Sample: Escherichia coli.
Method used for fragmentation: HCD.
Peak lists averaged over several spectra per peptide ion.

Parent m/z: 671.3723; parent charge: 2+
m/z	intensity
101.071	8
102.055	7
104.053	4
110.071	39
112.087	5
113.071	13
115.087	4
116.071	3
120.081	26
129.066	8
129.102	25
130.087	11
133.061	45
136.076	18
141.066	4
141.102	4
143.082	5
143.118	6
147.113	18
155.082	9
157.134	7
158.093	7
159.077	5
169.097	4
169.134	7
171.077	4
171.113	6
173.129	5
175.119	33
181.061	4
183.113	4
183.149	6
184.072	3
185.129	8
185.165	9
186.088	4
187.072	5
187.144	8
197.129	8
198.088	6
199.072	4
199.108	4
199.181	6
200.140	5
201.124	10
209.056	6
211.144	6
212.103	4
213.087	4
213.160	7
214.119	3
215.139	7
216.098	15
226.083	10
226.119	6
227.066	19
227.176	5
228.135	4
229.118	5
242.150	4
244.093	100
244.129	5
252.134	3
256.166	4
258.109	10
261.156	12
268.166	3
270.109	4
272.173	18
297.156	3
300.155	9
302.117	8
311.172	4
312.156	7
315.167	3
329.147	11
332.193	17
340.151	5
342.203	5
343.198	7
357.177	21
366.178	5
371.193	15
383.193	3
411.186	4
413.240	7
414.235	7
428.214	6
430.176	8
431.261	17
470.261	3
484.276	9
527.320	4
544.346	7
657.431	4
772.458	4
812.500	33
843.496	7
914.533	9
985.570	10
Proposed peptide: DQLAAADIIVANK
Conf.: 0.99
Alternatives: -
Intensity explained: 43% | Bonds covered: 11 of 12 | From protein: Zinc chaperone YeiR (yeiR, P33030) | Residues: 141-153 | Species: Escherichia coli | Order not shown by the fragments: D1-Q2
Explained peaks:
y1	147.113
y2	261.156
y3	332.193
y4	431.261
y5	544.346
y6	657.431
y7	772.458
y8	843.496
y9	914.533
y10	985.570
b2	244.093
b3	357.177
b4	428.214
y1-H2O	129.102
y1-NH3	130.087
y2-NH3	244.129
y3-NH3	315.167
y4-NH3	414.235
y5-NH3	527.320
b2-H2O	226.083
b2-NH3	227.066
b3-NH3	340.151
b4-NH3	411.186
a2	216.098
int. AAA	214.119
int. LAA	256.166
int. AAD	258.109
int. ADI	300.155
int. AAAD	329.147
int. DII	342.203
int. AADI	371.193
int. ADII	413.240
imm(Q)	101.071